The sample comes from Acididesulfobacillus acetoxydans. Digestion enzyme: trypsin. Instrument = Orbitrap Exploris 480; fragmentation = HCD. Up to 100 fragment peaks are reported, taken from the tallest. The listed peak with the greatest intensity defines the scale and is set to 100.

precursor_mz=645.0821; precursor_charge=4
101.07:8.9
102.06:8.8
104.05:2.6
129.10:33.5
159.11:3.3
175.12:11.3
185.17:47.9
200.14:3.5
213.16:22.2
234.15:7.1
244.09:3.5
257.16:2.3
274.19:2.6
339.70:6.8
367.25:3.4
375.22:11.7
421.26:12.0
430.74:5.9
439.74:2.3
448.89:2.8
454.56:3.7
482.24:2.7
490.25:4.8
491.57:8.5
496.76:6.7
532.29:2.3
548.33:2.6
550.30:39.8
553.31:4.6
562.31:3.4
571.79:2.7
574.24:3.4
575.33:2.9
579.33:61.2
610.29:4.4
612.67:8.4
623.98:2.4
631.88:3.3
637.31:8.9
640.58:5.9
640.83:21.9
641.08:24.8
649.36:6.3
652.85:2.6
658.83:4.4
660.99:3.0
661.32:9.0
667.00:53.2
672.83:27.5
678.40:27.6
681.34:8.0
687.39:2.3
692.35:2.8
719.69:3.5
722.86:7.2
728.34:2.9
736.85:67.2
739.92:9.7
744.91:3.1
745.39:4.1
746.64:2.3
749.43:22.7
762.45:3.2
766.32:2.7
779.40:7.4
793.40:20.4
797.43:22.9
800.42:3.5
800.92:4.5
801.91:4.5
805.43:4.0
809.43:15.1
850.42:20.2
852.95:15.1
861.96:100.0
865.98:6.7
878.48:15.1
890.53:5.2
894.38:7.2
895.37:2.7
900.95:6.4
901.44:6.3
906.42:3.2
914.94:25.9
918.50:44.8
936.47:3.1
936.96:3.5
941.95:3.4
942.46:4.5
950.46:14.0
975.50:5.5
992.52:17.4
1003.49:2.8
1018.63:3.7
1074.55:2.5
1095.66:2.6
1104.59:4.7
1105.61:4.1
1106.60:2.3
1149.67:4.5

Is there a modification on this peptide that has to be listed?
Negative.

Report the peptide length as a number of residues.
It contains 21 residues.

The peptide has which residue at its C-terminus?
Arginine [R].

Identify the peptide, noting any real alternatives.
1) PIRPDERDYMAQINEAKEFVR: 0.99

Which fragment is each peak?
ion	m/z
imm. Q	101.07
imm. E	102.06
imm. M	104.05
y1	175.12
int AK	200.14
int NE	244.09
y2-NH3	257.16
y2	274.19
y5^2	339.70
b3	367.25
y6^2	375.22
y3	421.26
y7-H2O^2	430.74
y7^2	439.74
b11^3	448.89
b8^2	490.25
b12^3	491.57
y8^2	496.76
y4-H2O	532.29
y4	550.30
y9^2	553.31
b9^2	571.79
b5	579.33
b15^3	610.29
y15^3	623.98
b10^2	637.31
prec-H2O^4	640.58
prec-NH3^4	640.83
prec-NH3^4+i	641.08
y11^2	652.85
y16^3	667.00
b11^2	672.83
y5	678.40
b18^3	719.69
b12-NH3^2	728.34
b12^2	736.85
y6	749.43
b13^2	793.40
b14^2	850.42
y7	878.48
b15^2	914.94
b16-NH3^2	941.95
b16-NH3^2+i	942.46
b16^2	950.46
y8-NH3	975.50
y8	992.52
y9	1105.61
Probable second peptide in the scan: VLEDSEIMKKISSLQKS (3+, m/z 645.69): b2 213.16, y2 234.15, y6 649.36, y7 762.45, y8 890.53, y9 1018.63, y10 1149.67